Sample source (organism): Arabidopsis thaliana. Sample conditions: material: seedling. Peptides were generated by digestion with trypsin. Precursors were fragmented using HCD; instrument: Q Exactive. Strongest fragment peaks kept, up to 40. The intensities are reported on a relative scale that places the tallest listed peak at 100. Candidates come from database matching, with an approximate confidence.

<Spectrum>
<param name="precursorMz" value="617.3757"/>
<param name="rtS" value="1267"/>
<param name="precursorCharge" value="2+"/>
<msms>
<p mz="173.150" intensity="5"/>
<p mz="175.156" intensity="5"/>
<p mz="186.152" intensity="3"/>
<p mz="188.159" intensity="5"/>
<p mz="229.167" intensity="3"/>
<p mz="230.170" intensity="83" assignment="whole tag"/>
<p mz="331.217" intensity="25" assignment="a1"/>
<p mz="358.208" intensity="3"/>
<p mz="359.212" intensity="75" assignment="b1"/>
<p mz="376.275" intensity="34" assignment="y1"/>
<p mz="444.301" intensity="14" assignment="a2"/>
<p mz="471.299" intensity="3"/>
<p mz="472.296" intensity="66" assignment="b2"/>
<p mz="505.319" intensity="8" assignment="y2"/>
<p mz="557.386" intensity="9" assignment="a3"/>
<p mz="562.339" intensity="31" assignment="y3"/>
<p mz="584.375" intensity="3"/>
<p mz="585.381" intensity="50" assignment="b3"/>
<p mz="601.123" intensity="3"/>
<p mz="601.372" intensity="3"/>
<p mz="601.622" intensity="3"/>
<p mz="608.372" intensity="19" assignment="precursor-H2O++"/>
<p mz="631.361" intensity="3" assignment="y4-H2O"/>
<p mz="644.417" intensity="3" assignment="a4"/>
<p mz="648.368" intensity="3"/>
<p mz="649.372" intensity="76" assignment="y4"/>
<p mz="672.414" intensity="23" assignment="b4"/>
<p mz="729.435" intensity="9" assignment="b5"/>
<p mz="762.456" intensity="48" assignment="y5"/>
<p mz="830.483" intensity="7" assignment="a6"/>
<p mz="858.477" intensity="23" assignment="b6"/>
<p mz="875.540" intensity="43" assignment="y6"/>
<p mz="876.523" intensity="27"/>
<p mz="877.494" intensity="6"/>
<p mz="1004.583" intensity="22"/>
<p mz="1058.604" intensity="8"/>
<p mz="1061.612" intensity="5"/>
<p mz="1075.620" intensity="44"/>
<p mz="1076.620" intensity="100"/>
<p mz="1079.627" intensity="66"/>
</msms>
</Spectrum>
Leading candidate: (+229.16)-ELLSGEK(+229.16)
ID confidence: 80%
Alternatives: (+229.16)-EILSGEK(+229.16) (20%)
The I/L forms fit the peaks equally well.